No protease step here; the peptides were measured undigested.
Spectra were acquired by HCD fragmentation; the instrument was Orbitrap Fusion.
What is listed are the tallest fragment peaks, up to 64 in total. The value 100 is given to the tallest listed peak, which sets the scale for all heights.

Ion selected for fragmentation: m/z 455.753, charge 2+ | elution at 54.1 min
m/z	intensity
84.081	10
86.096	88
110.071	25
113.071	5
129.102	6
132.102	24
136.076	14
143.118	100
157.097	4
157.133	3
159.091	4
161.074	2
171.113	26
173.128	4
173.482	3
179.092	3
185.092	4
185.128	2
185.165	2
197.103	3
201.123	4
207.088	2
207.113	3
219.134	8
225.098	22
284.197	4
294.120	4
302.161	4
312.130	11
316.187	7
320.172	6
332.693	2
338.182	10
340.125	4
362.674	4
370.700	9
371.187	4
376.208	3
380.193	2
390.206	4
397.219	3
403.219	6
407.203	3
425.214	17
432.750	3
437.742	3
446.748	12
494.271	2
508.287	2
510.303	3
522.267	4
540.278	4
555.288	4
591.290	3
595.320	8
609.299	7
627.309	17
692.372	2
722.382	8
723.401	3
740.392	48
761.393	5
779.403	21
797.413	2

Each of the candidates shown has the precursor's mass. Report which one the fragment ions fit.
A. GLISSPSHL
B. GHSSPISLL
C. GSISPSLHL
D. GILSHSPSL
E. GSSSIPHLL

Choose D, GILSHSPSL. Series b and y, matched ions: 9 for A, 3 for B, 3 for C, 15 for D and 3 for E.

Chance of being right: 0.99
Annotated peaks:
86.10 imm(L/I)
110.07 imm(H)
132.10 y1
143.12 a2
157.10 int(SP-CO)
171.11 b2
185.09 int(SP)
197.10 int(SH-CO)
201.12 y2-H2O
207.09 int(SH-H2O)
219.13 y2
225.10 int(SH)
284.20 b3
294.12 int(SHS-H2O)
312.13 int(SHS)
316.19 y3
320.17 int(LSH-H2O)
338.18 int(LSH)
370.70 y7^2
390.21 b8^2
403.22 y4
425.21 int(LSHS)
446.75 prec-H2O^2
508.29 b5
522.27 y5-H2O
540.28 y5
595.32 b6
609.30 y6-H2O
627.31 y6
692.37 b7
722.38 y7-H2O
740.39 y7
761.39 b8-H2O
779.40 b8